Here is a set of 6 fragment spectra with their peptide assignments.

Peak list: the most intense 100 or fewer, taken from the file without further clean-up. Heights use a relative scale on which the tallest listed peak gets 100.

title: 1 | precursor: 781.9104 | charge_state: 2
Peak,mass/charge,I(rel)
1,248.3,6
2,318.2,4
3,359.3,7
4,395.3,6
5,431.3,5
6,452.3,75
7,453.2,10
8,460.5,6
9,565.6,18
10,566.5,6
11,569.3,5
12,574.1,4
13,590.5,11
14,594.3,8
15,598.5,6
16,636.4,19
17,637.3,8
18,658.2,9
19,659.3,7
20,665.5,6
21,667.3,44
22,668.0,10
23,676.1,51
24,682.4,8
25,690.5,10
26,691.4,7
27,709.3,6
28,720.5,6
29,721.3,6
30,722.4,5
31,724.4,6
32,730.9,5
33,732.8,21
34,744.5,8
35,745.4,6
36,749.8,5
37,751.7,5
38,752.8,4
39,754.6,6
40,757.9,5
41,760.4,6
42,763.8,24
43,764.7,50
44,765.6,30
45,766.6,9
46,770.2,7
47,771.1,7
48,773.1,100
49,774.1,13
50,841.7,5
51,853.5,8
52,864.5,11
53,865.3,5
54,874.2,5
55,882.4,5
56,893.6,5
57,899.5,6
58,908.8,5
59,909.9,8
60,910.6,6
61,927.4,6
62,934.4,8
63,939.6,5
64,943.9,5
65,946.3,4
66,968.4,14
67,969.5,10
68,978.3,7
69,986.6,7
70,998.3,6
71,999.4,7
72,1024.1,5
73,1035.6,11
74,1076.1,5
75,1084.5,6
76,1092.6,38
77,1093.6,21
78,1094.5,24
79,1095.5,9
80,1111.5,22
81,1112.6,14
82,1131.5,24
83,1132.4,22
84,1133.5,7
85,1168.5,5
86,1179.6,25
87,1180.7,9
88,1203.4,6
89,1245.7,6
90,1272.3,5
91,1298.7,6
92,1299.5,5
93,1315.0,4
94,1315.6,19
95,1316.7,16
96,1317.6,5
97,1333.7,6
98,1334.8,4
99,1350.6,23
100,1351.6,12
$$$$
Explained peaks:
- y2, 248.3
- y3, 395.3
- y4, 452.3
- y5, 565.6
- y5+i, 566.5
- y12^2, 590.5
- y6, 636.4
- y6+i, 637.3
- y14^2, 676.1
- b8-NH3, 682.4
- y15^2, 732.8
- prec-H2O^2, 773.1
- y8, 864.5
- y8+i, 865.3
- b10-NH3, 910.6
- b10, 927.4
- y10, 1035.6
- y11, 1092.6
- b12-NH3, 1094.5
- b12-NH3+i, 1095.5
- b12, 1111.5
- b12+i, 1112.6
- y12, 1179.6
- y12+i, 1180.7
- b14-NH3, 1298.7
- b14-NH3+i, 1299.5
- b14, 1315.6
- b14+i, 1316.7
- y14-NH3, 1333.7
- y14-NH3+i, 1334.8
- y14, 1350.6
- y14+i, 1351.6
ID: VIGNSGGNVEAIGFTK, 0.99
Molecular formula: C68H111N19O23

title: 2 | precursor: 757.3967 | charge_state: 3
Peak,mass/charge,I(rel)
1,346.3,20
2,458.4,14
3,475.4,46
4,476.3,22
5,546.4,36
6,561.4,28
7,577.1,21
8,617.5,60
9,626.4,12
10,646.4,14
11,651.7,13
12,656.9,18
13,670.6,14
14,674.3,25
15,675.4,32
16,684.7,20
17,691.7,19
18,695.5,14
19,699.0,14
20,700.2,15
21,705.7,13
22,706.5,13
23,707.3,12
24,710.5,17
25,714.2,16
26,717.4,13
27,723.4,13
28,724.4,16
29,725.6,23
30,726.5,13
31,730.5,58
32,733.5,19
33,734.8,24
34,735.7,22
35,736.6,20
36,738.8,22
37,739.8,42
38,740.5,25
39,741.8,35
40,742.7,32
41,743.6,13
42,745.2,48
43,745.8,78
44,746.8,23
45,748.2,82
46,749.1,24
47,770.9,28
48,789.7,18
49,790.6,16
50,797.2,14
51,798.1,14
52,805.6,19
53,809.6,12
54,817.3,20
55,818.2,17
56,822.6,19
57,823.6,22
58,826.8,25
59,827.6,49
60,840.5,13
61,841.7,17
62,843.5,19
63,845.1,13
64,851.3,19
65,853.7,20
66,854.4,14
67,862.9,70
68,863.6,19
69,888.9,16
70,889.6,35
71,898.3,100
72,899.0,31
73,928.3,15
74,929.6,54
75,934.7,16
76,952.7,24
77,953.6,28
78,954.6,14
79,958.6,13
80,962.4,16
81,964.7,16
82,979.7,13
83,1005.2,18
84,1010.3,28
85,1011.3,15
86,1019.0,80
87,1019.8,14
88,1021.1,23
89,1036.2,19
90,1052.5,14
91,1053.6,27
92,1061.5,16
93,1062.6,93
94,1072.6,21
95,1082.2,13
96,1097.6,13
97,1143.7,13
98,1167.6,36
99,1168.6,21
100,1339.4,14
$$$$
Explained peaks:
- b4-H2O or y4-NH3, 458.4
- y4, 475.4
- y5, 546.4
- y6, 617.5
- b13^2, 656.9
- b7-H2O, 717.4
- y7, 730.5
- b15^2, 770.9
- y16^2, 797.2
- b16^2, 827.6
- y8, 843.5
- b17^2, 862.9
- y18^2, 898.3
- y9, 958.6
- b19^2 or b10-H2O, 962.4
- b20^2, 1019.0
- y20^2, 1036.2
- b21^2, 1062.6
- y10, 1072.6
- y11, 1143.7
ID: QAYITTGSGTFANDIIAAQLSK, 0.99
Molecular formula: C100H160N26O34

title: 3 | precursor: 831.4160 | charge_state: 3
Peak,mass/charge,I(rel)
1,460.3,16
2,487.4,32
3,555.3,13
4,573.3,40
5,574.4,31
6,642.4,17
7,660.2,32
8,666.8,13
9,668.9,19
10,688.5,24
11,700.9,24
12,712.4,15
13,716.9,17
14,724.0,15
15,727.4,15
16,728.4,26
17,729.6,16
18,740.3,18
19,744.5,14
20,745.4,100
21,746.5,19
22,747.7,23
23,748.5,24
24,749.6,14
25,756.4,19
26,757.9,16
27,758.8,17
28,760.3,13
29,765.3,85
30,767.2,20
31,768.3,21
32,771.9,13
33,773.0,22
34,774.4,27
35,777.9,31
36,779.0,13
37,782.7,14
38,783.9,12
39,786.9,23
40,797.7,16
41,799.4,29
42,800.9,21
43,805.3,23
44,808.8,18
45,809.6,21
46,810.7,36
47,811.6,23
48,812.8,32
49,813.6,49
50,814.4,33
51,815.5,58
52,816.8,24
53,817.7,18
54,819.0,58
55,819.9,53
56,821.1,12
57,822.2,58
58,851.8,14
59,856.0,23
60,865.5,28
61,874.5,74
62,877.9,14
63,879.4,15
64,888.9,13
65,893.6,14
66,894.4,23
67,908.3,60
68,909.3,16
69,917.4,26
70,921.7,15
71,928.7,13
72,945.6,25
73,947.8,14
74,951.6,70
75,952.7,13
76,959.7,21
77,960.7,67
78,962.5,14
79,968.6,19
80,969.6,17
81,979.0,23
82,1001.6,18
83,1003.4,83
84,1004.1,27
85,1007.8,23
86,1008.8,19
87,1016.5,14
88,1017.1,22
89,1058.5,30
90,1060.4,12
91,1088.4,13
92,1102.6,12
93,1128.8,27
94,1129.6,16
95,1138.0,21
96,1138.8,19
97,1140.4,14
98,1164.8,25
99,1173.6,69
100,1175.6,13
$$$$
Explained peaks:
- b5, 460.3
- y5, 487.4
- b6, 573.3
- b7, 660.2
- b15^2, 666.8
- y7, 688.5
- y8, 745.4
- y8+i, 746.5
- b9-H2O, 756.4
- b9 or b18^2, 774.4
- b19-H2O^2, 822.2
- b20^2, 874.5
- y10, 945.6
- y22^2, 960.7
- b23^2, 1003.4
- y11, 1016.5
- y23^2, 1017.1
- b25^2, 1102.6
- b27^2, 1173.6
ID: ASDDALSGGFGGALLGSALSGNSPTAAK, 0.99
Molecular formula: C105H170N30O40

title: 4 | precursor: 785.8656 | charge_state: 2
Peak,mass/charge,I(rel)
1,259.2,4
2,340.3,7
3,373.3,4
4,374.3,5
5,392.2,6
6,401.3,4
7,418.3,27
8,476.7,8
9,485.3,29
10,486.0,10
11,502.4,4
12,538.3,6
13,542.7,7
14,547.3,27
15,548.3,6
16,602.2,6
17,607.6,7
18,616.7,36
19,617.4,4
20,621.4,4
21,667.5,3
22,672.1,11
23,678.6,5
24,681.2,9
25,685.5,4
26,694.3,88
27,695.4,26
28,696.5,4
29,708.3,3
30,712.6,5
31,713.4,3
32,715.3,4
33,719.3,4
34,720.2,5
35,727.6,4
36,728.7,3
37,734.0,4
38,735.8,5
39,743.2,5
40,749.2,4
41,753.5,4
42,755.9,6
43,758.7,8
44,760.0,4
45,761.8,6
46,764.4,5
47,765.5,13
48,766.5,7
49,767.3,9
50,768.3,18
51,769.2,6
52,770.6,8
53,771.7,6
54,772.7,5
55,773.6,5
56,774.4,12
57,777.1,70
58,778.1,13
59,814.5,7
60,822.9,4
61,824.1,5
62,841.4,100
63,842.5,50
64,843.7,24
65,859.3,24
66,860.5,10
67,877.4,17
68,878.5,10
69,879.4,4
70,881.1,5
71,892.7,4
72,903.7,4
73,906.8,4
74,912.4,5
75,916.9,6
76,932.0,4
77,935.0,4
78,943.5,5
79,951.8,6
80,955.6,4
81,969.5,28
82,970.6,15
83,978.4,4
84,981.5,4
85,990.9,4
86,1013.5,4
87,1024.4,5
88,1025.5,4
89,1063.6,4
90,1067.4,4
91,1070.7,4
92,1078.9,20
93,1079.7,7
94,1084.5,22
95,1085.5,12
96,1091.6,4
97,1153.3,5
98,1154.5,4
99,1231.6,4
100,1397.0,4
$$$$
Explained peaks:
- b3, 340.3
- y3-NH3, 401.3
- y3, 418.3
- y7^2, 485.3
- y4, 547.3
- y4+i, 548.3
- b5, 602.2
- y9^2, 616.7
- y10-H2O^2, 672.1
- y5, 694.3
- y5+i, 695.4
- prec-H2O^2, 777.1
- y6, 841.4
- y6+i, 842.5
- b7, 877.4
- b7+i, 878.5
- y7, 969.5
- y7+i, 970.6
- y8, 1084.5
- y8+i, 1085.5
- y9, 1231.6
ID: [Gln->pyro-Glu]-QVEFDKFFENER, 0.99
Molecular formula: C72H99N17O23

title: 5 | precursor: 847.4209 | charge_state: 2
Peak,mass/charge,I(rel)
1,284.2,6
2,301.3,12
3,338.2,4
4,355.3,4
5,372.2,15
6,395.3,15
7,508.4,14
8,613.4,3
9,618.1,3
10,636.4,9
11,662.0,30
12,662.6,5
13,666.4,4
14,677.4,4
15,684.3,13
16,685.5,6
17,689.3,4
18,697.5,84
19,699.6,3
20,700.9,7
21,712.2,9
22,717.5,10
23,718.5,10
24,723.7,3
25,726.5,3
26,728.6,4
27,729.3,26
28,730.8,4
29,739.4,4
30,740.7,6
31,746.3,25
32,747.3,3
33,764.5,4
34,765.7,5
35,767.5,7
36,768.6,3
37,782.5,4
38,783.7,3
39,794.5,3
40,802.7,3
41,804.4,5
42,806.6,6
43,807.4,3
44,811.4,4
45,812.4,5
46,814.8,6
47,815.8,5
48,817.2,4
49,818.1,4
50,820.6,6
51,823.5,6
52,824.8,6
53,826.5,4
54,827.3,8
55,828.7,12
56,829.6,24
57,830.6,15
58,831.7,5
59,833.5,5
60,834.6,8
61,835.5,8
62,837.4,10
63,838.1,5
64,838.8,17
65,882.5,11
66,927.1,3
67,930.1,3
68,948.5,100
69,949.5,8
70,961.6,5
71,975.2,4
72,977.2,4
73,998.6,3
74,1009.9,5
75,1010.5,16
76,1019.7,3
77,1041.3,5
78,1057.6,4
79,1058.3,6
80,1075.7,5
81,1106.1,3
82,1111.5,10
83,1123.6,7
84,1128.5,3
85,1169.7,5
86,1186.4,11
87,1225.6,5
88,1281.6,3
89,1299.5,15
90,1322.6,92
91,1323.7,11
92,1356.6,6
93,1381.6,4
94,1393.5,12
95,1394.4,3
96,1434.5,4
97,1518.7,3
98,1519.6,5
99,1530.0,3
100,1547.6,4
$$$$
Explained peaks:
- b2-NH3, 284.2
- b2, 301.3
- b3, 372.2
- y13^2, 662.0
- y7, 677.4
- y14^2, 697.5
- a6, 718.5
- b6-NH3, 729.3
- b6, 746.3
- y8, 764.5
- y9-H2O, 833.5
- y10, 948.5
- y10+i, 949.5
- y11, 1111.5
- b11-NH3, 1128.5
- y12, 1225.6
- y13, 1322.6
- y13+i, 1323.7
- y14, 1393.5
- y14+i, 1394.4
- b14, 1434.5
- b15, 1547.6
ID: WNAPNYPSSGAFAALK, 0.99
Molecular formula: C79H112N20O22

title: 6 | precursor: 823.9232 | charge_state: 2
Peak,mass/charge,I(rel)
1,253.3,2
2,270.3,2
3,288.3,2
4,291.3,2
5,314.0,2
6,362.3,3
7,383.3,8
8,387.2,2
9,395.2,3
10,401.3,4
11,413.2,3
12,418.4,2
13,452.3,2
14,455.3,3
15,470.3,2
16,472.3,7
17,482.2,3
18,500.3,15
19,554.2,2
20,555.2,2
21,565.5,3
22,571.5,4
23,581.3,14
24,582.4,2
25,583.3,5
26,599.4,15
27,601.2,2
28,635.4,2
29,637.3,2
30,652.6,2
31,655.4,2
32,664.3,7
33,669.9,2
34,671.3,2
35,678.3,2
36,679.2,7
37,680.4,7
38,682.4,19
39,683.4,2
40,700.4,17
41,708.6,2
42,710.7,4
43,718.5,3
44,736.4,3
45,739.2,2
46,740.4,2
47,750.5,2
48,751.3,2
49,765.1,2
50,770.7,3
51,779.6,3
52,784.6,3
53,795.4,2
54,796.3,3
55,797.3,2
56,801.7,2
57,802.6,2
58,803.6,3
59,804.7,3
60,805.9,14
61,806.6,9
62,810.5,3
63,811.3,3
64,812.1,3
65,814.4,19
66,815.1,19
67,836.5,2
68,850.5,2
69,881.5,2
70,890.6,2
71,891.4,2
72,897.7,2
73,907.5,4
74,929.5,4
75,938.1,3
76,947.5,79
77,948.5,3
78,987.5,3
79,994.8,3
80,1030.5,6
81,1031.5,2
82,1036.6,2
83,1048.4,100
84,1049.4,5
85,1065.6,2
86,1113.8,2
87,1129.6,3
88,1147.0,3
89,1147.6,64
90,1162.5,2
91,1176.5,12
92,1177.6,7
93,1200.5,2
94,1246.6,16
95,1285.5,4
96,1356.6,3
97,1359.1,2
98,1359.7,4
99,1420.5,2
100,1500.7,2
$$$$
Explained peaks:
- y4, 362.3
- b3-H2O, 383.3
- b3, 401.3
- a4, 472.3
- b4-H2O, 482.2
- b4, 500.3
- b5-H2O, 581.3
- b5-H2O+i, 582.4
- b5, 599.4
- y7, 635.4
- y14^2, 680.4
- b6-H2O, 682.4
- b6-H2O+i, 683.4
- b6, 700.4
- y8, 736.4
- b7-H2O, 779.6
- prec-H2O^2, 815.1
- y9, 850.5
- y10-H2O, 929.5
- y10, 947.5
- y10+i, 948.5
- y11-H2O, 1030.5
- y11, 1048.4
- y11+i, 1049.4
- y12-H2O, 1129.6
- y12, 1147.6
- y13, 1246.6
- b12, 1285.5
- b13, 1356.6
- y14, 1359.7
ID: WTLVVTPNTGTDAGSK, 0.99
Molecular formula: C72H115N19O25

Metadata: The study covers Bathymodiolus thermophilus and Bathymodiolus azoricus. Proteins were digested with trypsin. MS2 resolution: low (0.5 m/z tolerance).